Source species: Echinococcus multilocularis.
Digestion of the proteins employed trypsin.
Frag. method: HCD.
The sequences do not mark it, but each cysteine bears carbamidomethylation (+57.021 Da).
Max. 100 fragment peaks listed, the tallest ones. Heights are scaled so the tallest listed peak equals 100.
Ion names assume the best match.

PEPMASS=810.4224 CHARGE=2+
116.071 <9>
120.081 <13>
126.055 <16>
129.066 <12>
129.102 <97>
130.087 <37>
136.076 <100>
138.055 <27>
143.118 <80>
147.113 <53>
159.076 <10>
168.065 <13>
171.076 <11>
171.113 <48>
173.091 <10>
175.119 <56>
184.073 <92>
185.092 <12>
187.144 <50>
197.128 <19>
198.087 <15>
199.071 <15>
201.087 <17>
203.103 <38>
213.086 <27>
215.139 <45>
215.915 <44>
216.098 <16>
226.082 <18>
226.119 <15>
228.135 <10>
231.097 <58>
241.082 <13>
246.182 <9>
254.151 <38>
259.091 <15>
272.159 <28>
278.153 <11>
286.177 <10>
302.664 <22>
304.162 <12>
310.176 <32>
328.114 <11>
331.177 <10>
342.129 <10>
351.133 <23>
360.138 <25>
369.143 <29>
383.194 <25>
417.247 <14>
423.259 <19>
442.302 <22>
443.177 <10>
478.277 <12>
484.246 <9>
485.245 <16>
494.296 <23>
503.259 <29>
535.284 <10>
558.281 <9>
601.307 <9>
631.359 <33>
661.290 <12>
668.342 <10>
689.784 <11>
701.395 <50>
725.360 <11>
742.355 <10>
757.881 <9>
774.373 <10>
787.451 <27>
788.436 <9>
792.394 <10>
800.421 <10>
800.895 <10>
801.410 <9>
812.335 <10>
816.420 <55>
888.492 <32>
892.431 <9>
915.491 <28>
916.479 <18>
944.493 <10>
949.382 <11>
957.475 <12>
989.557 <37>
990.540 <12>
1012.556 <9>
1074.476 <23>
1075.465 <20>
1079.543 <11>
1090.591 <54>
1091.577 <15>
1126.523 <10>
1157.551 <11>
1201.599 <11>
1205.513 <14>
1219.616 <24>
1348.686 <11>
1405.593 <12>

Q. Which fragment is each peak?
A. y1 +K at 147.113, y2 +Y at 310.176, y3 +L at 423.259, y4 +A at 494.296, y5 +H at 631.359, y7 +GV at 787.451, y8 +T at 888.492, y9 +T at 989.557, y10 +T at 1090.591, y11 +E at 1219.616, y12 +E at 1348.686, y13^2 +T at 725.360, b2 +GI at 171.113, b3 +T at 272.159, b11 at 1126.523, y1-18 at 129.102, y1-17 at 130.087, y11-18 at 1201.599, y11-18^2 at 601.307, b3-18 at 254.151, b4-18 at 383.194, a2 at 143.118, precursor-18^2 at 801.410, int. TEE-18 at 342.129, int. TEE at 360.138, Y immonium at 136.076

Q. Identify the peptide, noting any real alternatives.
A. GITEETTTGVHALYK - high

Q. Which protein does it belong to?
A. Adenosylhomocysteinase (EmuJ_000076900, A0A087VXV3), residues 150 to 164.

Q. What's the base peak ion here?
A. The ion Y immonium gives the peak at m/z 136.076; it corresponds to the immonium ion of tyrosine.

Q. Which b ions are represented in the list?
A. b2, b3 and b11.

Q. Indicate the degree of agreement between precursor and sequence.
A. The computed m/z is 810.4174; the error is therefore +6.2 ppm.